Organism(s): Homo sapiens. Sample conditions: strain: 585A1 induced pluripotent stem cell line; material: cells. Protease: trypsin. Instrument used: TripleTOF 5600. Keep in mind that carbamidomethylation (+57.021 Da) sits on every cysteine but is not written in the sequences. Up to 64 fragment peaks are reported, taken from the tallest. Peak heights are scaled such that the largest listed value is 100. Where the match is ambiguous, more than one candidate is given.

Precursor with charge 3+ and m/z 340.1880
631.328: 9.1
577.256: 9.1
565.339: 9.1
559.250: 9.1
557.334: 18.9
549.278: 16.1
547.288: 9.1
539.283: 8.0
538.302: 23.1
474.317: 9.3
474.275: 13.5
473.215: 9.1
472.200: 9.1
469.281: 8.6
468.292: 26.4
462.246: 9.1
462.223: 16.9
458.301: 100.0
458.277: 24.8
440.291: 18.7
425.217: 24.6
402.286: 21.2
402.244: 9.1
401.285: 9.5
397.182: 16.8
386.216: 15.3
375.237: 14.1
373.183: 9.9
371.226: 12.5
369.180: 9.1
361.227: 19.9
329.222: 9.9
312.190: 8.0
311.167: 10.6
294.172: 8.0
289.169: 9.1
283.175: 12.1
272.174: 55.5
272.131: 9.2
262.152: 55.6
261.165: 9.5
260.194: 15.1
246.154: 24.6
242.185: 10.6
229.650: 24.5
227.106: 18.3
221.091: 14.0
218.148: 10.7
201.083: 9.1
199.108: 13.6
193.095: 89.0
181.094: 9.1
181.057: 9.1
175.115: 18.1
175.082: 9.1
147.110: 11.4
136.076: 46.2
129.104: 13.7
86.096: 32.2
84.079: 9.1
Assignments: [(175.115, "y1"), (246.154, "y2"), (181.094, "y3²⁺"), (462.223, "y4"), (577.256, "y5"), (242.185, "b2"), (329.222, "b3"), (557.334, "b5"), (559.250, "y5-H2O"), (312.190, "b3-NH3"), (84.079, "imm. K-NH3"), (86.096, "imm. L/I")]
Rank 1: KLSLDTDAR
Conf.: 99%
Elemental formula: C42H75N13O16 | Calculated mass: 1017.5455 Da | Mass error: -3.2 ppm | Share of listed intensity explained: 16% | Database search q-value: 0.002 | Species: Homo sapiens | Precursor neutral mass: 1017.542 Da